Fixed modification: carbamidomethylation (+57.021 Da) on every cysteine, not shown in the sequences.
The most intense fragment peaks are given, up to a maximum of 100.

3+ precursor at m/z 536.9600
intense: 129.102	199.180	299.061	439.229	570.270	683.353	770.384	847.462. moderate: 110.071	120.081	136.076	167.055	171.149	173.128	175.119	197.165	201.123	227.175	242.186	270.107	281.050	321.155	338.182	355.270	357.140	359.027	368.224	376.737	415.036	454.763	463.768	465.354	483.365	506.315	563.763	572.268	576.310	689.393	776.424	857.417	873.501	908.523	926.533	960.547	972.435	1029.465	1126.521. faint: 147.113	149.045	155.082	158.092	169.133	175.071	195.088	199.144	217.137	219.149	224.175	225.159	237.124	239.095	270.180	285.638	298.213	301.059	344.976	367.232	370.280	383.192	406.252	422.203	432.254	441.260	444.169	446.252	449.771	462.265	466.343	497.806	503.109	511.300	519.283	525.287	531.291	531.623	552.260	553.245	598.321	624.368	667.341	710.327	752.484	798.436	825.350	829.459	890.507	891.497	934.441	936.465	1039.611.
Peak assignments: 175.119 (y1 +R) | 338.182 (y2 +Y) | 439.229 (y3 +T) | 570.270 (y4 +M) | 285.638 (y4(2+)) | 683.353 (y5 +L) | 770.384 (y6 +S) | 857.417 (y7 +S) | 972.435 (y8 +D) | 1029.465 (y9 +G) | 1126.521 (y10 +P) | 563.763 (y10(2+)) | 242.186 (b2 +KL) | 370.280 (b3 +K) | 483.365 (b4 +L) | 376.737 (b7(2+) +PGD) | 926.533 (b9 +SS) | 463.768 (b9(2+)) | 1039.611 (b10 +L) | 158.092 (y1-NH3) | 321.155 (y2-NH3) | 422.203 (y3-NH3) | 552.260 (y4-H2O) | 553.245 (y4-NH3) | 224.175 (b2-H2O) | 225.159 (b2-NH3) | 465.354 (b4-H2O) | 466.343 (b4-NH3) | 368.224 (b7-NH3(2+)) | 908.523 (b9-H2O) | 454.763 (b9-H2O(2+)) | 511.300 (b10-H2O(2+)) | 531.291 (precursor-NH3(3+)) | 155.082 (int PG) | 173.128 (int SL-CO) | 175.071 (int SS) | 201.123 (int SL) | 270.107 (int PGD) | 355.270 (int LKL) | 357.140 (int PGDS) | 383.192 (int LPGD) | 444.169 (int PGDSS) | 136.076 (Y immonium) | 531.623 (precursor-NH3(3+) M+1)
Sequences that fit:
#1 KLKLPGDSSLMTYR (confidence 90%)
Modifications: none | Elemental formula: C71H121N19O21S | Cleavages seen: 12 of 13 | Species: Homo sapiens

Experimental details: Sample origin: Homo sapiens. Enzyme: trypsin. Fragmentation by HCD.